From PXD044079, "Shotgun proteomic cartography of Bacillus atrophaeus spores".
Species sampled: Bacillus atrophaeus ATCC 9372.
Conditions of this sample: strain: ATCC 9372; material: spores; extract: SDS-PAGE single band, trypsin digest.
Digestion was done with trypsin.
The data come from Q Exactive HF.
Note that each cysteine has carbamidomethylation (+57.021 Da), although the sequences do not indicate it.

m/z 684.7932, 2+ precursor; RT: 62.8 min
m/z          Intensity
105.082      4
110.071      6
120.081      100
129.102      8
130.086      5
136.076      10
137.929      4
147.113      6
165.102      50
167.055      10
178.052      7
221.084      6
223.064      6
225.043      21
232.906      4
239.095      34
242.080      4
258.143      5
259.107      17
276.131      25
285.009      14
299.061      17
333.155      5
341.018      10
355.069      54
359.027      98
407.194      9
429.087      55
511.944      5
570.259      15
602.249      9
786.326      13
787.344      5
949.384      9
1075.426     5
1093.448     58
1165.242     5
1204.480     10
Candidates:
- FQGSYSEYMEK | 0.99
Modified residues: none; Chemical formula: C61H85N13O21S; Mass error: +1.1 ppm; Backbone bonds with an ion: 8 of 10; Species: Bacillus atrophaeus; Measured neutral mass: 1367.572 Da; Order not shown by the fragments: F1-Q2, S6-E7
Identified fragments:
* 120.081 = imm(F)
* 129.102 = y(1)-18
* 130.086 = y(1)-17
* 136.076 = imm(Y)
* 147.113 = y(1)
* 258.143 = y(2)-18
* 259.107 = b(2)-17
* 276.131 = b(2)
* 333.155 = b(3)
* 407.194 = y(3)
* 570.259 = y(4)
* 602.249 = y(10)-18^2
* 786.326 = y(6)
* 949.384 = y(7)
* 1075.426 = b(9)-18
* 1093.448 = b(9)
* 1204.480 = b(10)-18